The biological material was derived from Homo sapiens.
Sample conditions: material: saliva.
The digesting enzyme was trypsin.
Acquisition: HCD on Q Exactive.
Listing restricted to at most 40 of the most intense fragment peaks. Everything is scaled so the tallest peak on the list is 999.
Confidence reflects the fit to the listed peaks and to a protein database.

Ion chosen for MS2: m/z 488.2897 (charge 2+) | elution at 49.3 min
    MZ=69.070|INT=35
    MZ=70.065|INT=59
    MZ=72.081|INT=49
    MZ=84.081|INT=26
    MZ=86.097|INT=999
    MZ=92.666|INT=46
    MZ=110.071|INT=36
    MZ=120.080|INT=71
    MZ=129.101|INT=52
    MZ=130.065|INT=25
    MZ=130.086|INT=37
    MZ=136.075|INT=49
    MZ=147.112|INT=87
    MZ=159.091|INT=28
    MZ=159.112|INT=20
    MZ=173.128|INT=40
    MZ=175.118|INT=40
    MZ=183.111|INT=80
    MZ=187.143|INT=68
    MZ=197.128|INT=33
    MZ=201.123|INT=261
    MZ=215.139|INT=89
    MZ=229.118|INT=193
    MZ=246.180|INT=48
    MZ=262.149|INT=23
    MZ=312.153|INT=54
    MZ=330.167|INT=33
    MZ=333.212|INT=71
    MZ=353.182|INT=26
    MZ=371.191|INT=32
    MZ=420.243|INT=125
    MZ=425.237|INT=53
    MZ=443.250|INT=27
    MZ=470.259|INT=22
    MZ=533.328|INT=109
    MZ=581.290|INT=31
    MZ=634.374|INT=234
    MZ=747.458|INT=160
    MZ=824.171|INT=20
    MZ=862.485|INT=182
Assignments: 147.112 y1 | 246.180 y2 | 333.212 y3 | 420.243 y4 | 533.328 y5 | 634.374 y6 | 747.458 y7 | 862.485 y8 | 229.118 b2 | 443.250 b4 | 129.101 y1-18 | 130.086 y1-17 | 425.237 b4-18 | 201.123 a2 | 187.143 IT-28 internal | 197.128 IT-18 internal | 215.139 IT internal | 312.153 DIT-18 internal | 330.167 DIT internal | 72.081 immonium V | 84.081 immonium K-17 | 86.097 immonium L/I
Top candidate: IDITLSSVK (confident, 99%)
Formula: C43H78N10O15 | Theoretical neutral mass: 974.5648 Da | Explained intensity: 81% | Bond coverage: 8 of 8 | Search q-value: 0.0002 | Order not fixed by the main ion series: none